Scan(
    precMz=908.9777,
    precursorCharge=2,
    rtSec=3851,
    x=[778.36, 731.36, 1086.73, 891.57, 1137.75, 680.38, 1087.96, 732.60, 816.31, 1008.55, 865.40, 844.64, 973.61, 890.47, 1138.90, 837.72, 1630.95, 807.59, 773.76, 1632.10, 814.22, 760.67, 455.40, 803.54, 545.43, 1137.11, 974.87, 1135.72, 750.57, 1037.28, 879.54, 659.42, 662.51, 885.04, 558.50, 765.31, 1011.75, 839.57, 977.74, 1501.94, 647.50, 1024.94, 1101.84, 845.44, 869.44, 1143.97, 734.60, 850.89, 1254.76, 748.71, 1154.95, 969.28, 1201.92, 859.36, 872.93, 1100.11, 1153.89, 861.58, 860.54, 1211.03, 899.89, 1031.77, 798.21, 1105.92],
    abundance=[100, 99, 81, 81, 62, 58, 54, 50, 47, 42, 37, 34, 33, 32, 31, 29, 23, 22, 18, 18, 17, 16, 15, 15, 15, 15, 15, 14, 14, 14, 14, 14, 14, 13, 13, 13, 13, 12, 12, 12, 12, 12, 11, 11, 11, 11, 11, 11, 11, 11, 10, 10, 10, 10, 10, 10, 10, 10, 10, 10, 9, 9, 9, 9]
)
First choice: AVTLHSAPPVLPADSSSPA
Conf.: 0.90
Also possible: none
PTMs: none; Formula: C80H129N21O27; Backbone bonds with an ion: 6 of 18; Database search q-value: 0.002; Source protein: Mannosyl-oligosaccharide glucosidase (MOGS, Q13724); Species: Homo sapiens; Neutral mass: 1815.941 Da; Cleavage: one end was not made by the enzyme
Marked peaks:
  731.36 y8
  844.64 y9
  1137.75 y12
  773.76 y16²⁺
  680.38 b7
  973.61 b10
  1086.73 b11
  1254.76 b13
  1630.95 b17
  816.31 b17²⁺
  662.51 b7-H2O
  845.44 y9+i
  1138.90 y12+i
  1632.10 b17+i

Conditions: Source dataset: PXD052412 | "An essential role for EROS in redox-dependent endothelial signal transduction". Organism of origin: Homo sapiens. Sample conditions: strain: HUVEC; material: cells. The protease used was trypsin. The peptide ions were fragmented by CID; the mass spectrometer was LTQ Orbitrap Elite. Low-resolution MS/MS; allow 0.5 m/z on fragment masses.